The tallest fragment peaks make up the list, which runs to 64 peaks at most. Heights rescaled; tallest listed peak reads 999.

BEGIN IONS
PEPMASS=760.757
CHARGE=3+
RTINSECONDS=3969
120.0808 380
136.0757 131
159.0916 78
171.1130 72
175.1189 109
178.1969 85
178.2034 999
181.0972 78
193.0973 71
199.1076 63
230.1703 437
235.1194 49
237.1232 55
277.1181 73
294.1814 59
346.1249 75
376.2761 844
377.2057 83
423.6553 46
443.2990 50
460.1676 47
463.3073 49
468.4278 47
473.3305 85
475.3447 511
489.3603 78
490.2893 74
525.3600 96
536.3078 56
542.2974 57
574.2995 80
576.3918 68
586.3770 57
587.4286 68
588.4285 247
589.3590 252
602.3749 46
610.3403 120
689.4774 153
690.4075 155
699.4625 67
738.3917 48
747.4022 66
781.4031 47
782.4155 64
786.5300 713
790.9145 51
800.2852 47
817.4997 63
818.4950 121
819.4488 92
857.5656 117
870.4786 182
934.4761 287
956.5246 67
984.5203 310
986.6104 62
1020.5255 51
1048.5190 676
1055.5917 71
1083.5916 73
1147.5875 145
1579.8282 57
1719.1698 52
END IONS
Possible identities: {"(tmt)-M(ox)LVTEDNVFEAPTLVK(tmt)": 0.99}
Modifications: a TMT 6/10/11-plex tag on the N-terminus, oxidation on M1 and a TMT 6/10/11-plex tag on K16 | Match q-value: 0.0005 | Protein's organism: Mus musculus | Observed mass: 2279.249 Da | Specificity: one end was not made by the enzyme
Fragment assignments:
ion	m/z
imm. F	120.0808
internal-PT-CO	171.1130
internal-PT-H2O	181.0972
internal-PT	199.1076
tag ion	230.1703
internal-FE	277.1181
internal-TED	346.1249
y1	376.2761
b1	377.2057
internal-TEDN	460.1676
y2	475.3447
b2	490.2893
b3-CH4SO	525.3600
y3	588.4285
b3	589.3590
y4	689.4774
b4	690.4075
y5	786.5300
b5	819.4488
y6	857.5656
b6-CH4SO	870.4786
b6	934.4761
b7-CH4SO	984.5203
y7	986.6104
a7	1020.5255
b7	1048.5190
b8-CH4SO	1083.5916
b8	1147.5875

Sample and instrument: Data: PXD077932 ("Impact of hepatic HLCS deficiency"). Sampled organism(s): Mus musculus. Sample conditions: run type: fraction series; material: liver; genotype: Hlcs floxed; time: 24 h fasted; tmt mix: eGFP-injected control and iCre-injected Hlcs liver knockout; fraction: 4. The digest was prepared with trypsin. Run on Orbitrap Fusion Lumos, fragmented with HCD.